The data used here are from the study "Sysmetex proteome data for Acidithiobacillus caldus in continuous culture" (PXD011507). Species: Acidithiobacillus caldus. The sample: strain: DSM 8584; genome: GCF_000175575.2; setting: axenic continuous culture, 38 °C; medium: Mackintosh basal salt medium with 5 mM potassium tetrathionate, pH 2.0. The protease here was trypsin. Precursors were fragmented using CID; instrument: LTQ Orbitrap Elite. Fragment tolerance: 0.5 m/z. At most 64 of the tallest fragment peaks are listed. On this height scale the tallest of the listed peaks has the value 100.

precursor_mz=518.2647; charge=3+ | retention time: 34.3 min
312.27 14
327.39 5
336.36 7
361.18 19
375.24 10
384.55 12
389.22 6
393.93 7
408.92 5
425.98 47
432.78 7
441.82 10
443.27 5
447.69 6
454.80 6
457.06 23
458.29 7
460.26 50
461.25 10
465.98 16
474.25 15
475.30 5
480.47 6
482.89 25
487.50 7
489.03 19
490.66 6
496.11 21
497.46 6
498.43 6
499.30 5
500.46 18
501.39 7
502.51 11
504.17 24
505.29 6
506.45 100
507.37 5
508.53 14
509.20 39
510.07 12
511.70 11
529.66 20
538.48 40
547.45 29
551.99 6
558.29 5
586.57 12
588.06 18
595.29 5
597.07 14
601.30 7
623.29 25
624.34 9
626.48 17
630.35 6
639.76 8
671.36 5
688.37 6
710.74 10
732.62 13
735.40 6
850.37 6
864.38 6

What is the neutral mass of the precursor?
Applying (m/z − 1.00728) × 3 yields 1551.772 Da.

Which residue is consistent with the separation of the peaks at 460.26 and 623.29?
Gap of 163.03 observed, consistent with residue mass 163.06 for tyrosine (Y).

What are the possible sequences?
IRVNTSDGSYVDRA 0.99

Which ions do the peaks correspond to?
460.26	y4
538.48	b10-H2O²⁺
547.45	b10²⁺
623.29	y5
361.18	y3
465.98	b9²⁺
597.07	b11²⁺
312.27	y5²⁺
732.62	b13²⁺
384.55	y7²⁺ or b7-H2O²⁺
461.25	y4 13C
441.82	y8²⁺
624.34	y5 13C
393.93	b7²⁺
671.36	b6

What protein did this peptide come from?
Elongation factor P (efp, A0A1E7YMT0), residues 173 to 186.

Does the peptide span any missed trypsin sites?
After R2 and R13; 2 in total.

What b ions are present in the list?
b6, b7, b9, b10, b11 and b13.

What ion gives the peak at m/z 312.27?
What appears at m/z 312.27 is y5²⁺, namely the last 5 residues (YVDRA), charge 2+.